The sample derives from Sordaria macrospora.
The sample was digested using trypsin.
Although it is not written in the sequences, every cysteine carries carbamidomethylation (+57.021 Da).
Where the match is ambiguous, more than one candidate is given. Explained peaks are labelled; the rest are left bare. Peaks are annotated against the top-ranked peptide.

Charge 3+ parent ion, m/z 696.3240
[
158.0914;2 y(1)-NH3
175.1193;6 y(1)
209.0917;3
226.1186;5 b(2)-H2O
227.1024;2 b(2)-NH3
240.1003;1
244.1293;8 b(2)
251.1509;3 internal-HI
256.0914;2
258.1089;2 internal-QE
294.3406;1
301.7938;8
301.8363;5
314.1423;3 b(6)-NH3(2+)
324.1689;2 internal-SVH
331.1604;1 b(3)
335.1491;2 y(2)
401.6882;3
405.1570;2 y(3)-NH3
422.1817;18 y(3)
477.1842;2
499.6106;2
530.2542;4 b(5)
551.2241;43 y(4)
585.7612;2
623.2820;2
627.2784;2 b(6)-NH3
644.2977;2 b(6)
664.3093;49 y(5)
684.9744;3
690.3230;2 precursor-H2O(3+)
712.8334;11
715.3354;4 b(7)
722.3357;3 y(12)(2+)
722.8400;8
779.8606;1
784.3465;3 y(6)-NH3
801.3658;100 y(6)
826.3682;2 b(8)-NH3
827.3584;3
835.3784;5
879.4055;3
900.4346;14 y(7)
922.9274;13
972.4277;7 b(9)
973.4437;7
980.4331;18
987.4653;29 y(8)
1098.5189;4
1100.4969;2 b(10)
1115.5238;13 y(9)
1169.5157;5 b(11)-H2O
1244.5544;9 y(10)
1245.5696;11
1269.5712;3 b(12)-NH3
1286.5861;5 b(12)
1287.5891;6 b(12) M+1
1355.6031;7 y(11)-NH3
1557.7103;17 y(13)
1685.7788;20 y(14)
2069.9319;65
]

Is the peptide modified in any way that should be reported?
No reportable modification.

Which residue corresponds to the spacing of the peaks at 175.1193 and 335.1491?
Observed 160.0298, residue mass 160.0306, matched to cysteine (C) with carbamidomethylation.

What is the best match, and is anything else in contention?
- KDSAQNAQEQSVHIESCR (very strong, 99%)

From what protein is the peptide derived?
RNB domain-containing protein (SMACR_07544, A0A8S8ZWR5), residues 1093 to 1110.

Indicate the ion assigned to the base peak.
m/z 801.3658 is labelled y(6), which refers to the last 6 residues (HIESCR), charge 1+.

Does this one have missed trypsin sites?
1, located after K1.